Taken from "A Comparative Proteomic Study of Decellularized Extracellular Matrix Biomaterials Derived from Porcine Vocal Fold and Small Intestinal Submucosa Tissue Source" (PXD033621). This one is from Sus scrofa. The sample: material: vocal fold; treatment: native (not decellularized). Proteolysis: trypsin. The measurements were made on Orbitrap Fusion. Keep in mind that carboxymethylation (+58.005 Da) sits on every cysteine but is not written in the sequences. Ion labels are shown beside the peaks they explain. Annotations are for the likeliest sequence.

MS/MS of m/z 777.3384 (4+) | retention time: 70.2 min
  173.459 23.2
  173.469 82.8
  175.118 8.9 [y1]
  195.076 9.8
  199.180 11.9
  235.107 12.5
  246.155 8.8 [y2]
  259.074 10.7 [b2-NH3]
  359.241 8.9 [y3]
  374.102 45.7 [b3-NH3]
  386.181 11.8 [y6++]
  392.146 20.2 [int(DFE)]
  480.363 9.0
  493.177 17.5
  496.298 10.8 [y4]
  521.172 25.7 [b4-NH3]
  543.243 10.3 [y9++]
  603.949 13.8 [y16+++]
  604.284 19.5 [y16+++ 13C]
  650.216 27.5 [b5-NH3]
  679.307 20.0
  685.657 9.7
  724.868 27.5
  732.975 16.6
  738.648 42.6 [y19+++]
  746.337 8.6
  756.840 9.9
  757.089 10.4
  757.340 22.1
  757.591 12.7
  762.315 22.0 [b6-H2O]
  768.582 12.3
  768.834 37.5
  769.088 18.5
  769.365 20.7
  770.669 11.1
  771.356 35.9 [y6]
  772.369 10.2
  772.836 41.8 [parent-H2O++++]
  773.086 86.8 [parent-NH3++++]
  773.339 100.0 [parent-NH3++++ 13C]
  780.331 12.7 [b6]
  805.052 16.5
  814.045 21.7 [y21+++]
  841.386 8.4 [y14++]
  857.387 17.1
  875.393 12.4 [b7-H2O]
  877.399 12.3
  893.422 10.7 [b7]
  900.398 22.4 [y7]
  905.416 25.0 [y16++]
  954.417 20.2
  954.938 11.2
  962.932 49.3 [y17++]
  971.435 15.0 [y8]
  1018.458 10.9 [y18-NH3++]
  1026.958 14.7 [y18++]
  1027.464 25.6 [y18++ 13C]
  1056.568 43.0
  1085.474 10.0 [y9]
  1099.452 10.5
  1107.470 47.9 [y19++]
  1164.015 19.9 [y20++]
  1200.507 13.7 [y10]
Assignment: QM[Oxidation]DFELLCQN[Deamidated]GAREPVDNAENCHLAR [almost certain, 98%]
Formula: C126H196N38O48S3; Precursor error: +0.6 ppm; Bond coverage: 16 of 25; Order taken from the database: Q1-E5, G11-A12, R13-V16, N21-C22